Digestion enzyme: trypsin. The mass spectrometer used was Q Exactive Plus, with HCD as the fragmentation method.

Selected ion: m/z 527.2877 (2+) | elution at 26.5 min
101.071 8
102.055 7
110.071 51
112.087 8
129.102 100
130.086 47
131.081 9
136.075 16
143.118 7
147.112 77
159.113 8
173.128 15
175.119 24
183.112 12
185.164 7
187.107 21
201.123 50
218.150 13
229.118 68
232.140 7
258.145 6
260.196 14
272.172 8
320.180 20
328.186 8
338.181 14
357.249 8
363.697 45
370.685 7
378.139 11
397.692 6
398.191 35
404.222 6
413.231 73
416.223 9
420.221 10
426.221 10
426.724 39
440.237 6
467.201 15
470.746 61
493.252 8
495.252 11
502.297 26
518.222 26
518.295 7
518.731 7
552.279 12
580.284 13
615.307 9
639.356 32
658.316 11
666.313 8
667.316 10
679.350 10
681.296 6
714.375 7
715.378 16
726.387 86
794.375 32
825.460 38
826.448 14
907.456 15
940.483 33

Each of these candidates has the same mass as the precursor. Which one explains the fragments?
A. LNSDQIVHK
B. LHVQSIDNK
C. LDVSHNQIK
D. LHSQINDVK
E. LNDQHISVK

C, which is LDVSHNQIK. The matched b and y ions number 5 for A, 4 for B, 18 for C, 5 for D and 5 for E.

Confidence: 0.99
Explained peaks: [(101.07, "immonium Q"), (110.07, "immonium H"), (129.10, "y1-H2O"), (130.09, "y1-NH3"), (147.11, "y1"), (159.11, "int(VS-CO)"), (187.11, "int(VS)"), (201.12, "a2"), (229.12, "b2"), (260.20, "y2"), (320.18, "y5++"), (328.19, "b3"), (363.70, "y6++"), (397.69, "b7++"), (404.22, "y7-H2O++"), (413.23, "y7++"), (467.20, "int(SHNQ)"), (470.75, "y8++"), (493.25, "int(HNQI)"), (502.30, "y4"), (552.28, "b5"), (639.36, "y5"), (666.31, "b6"), (726.39, "y6"), (794.38, "b7"), (825.46, "y7"), (907.46, "b8"), (940.48, "y8")]